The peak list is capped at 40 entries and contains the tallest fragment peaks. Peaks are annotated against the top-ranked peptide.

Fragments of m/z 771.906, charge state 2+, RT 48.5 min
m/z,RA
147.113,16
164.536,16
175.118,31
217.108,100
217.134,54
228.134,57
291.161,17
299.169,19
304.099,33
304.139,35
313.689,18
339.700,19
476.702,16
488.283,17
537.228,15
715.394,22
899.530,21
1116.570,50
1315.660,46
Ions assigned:
y1	175.118
b2	228.134
b3	299.169
y4	488.283
y6	715.394
y8	899.530
y10	1116.570
y12	1315.660
Peptide call: VQAQGC(+57.02)ALQVAELR (90%)
Formula: C64H111N21O21S; Cleavages seen: 7 of 13; Species: Bos taurus; Neutral mass: 1541.797 Da; Order not fixed by the main ion series: V1-Q2, G5-C6, A7-L8, Q9-V10, A11-L13

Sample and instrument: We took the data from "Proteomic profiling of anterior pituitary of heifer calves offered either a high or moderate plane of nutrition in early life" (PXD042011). The sample was sourced from Bos taurus. Protein digestion was performed with trypsin. Which instrument and fragmentation? Q Exactive HF and HCD.